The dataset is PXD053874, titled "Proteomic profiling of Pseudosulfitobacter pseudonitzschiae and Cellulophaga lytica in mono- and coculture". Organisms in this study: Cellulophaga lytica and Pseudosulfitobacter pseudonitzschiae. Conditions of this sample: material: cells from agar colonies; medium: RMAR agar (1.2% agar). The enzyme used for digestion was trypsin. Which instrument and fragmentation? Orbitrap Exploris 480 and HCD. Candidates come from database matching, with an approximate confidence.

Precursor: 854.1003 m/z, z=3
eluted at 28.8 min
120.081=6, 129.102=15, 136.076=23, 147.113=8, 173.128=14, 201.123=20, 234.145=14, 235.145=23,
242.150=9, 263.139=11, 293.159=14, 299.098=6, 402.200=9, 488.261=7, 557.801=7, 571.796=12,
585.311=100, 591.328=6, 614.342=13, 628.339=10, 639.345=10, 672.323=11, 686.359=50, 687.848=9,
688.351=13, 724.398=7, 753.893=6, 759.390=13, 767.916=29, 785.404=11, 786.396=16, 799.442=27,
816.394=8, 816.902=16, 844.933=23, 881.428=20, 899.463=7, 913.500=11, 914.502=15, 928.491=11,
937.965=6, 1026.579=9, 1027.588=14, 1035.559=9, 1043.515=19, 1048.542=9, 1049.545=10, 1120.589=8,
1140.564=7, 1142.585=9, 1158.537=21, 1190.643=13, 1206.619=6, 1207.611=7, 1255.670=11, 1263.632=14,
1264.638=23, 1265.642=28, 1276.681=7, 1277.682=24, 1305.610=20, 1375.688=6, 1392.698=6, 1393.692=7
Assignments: y4+ 488.261, y5+ +P 585.311, y5++ 293.159, y6+ +T 686.359, y7+ +L 799.442, y8+ +E 928.491, y10+ +DD 1158.537, y11+ +F 1305.610, b2+ +YV 263.139, b7+ 899.463, b9+ +GS 1043.515, b10+ +V 1142.585, b10++ 571.796, b11+ +I 1255.670, b11++ 628.339, b13++ +FD 759.390, b14++ +D 816.902, b15++ +E 881.428, b16++ +L 937.965, y20-H2O++ 1140.564, a2+ 235.145, Imm-F 120.081, Imm-Y 136.076
Sequence: YVEEHKIGSVIFDDELTPGQQR
Conf.: 0.99
Lower-ranked matches: none
Molecular formula: C113H174N30O38 | Calculated mass: 2559.2605 Da | Mass error: +7.2 ppm | Intensity explained: 48% | Cleavages seen: 12 of 21 | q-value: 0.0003 | From protein: GTPase HflX (hflX, F0R9R2) | Protein positions: 73-94 | Termini: one end was not made by the enzyme